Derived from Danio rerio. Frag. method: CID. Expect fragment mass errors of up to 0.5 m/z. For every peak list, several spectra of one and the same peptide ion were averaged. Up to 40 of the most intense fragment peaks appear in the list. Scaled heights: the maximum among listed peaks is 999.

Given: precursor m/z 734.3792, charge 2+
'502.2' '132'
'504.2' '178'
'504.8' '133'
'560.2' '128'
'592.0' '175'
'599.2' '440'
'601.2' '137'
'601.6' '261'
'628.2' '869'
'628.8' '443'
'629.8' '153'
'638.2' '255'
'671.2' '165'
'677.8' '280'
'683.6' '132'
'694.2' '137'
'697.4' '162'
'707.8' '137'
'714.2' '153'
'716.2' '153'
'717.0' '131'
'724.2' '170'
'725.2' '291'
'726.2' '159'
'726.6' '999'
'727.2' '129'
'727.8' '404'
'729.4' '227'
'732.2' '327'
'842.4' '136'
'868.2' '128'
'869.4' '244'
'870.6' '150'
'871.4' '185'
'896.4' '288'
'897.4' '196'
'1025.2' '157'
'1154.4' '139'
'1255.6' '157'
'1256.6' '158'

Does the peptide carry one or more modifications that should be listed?
Yes, the following: carbamidomethylation on C6.

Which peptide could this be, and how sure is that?
IVTEEC[+57.0215]HPLLEK
How sure: 0.99

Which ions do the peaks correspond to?
502.2 (y4) | 599.2 (y5) | 896.4 (y7) | 1025.2 (y8) | 1154.4 (y9) | 1255.6 (y10) | 628.2 (y10²⁺) | 677.8 (y11²⁺) | 732.2 (b6) | 869.4 (b7) | 714.2 (b6-H2O) | 725.2 (precursor-H2O²⁺) | 870.6 (b7+i) | 897.4 (y7+i)

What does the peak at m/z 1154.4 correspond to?
The identity of the m/z 1154.4 peak is y9: the last 9 residues (EECHPLLEK), charge 1+.

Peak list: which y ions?
y4, y5, y7, y8, y9, y10 and y11.

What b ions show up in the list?
b6 and b7.